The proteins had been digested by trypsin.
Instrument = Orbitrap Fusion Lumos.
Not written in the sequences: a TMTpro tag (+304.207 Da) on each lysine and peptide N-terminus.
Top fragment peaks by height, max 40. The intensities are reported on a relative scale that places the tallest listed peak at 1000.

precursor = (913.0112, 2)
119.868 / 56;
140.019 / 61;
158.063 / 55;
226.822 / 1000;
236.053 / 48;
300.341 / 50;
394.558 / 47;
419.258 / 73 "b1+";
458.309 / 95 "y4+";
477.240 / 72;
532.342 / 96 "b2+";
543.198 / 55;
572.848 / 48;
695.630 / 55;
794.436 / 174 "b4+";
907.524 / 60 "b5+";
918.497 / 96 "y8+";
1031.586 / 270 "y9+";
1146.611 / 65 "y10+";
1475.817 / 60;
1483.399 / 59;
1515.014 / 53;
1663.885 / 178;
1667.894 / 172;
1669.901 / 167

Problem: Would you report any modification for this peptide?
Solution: No, there is none to report.

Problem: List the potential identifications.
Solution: NIFDLPFSEGLIR
Assignment confidence: 0.99
Other possibilities: none

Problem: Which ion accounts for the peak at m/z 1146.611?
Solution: Identity of m/z 1146.611: y10+ - the last 10 residues (DLPFSEGLIR), charge 1+.